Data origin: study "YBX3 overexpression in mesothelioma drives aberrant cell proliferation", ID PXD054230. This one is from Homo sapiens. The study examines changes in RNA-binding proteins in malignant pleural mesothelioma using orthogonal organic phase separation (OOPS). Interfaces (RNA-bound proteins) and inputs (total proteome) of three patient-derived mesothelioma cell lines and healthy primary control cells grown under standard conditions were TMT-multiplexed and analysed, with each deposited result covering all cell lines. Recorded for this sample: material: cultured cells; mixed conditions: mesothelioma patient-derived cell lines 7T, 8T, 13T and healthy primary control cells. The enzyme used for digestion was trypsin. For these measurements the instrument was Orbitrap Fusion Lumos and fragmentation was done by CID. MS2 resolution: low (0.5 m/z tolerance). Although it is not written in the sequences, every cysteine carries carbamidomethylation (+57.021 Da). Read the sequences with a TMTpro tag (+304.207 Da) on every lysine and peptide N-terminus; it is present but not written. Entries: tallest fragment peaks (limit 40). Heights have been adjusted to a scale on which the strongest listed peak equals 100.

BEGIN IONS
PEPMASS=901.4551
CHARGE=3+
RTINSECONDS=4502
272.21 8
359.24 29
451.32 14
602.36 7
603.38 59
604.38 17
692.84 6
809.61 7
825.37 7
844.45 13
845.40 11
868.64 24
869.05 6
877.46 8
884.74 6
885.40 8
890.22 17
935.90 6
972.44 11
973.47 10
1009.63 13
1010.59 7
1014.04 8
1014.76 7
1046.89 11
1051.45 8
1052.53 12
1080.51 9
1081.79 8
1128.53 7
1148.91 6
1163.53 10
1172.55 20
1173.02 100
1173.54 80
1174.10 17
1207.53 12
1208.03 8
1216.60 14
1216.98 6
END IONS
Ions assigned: [(272.21, "y2"), (359.24, "y3"), (603.38, "b3"), (604.38, "b3 13C"), (809.61, "b12 2+"), (844.45, "y8"), (972.44, "y9"), (1009.63, "b7"), (1010.59, "b7 13C"), (1051.45, "b16 2+"), (1080.51, "b17 2+"), (1163.53, "b19-H2O 2+"), (1173.02, "b19 2+"), (1216.60, "y11")]
Top candidate: GQIPPLVTTDCMIQDQGNASPR, probability 0.90
PTMs: only the fixed ones; Chemical formula: C107[13C]7H189N31[15N]2O38S2; Calculated monoisotopic mass: 2701.3488 Da; Error: -2.0 ppm; Intensity explained: 48%; Bond coverage: 10 of 21; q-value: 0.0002; Protein: Protein transport protein Sec24D (SEC24D, O94855); Residues: 289-310; Stretches of unproven order: G1-I3, P4-V7, T8-C11, D15-Q16, N18-A19, P21-R22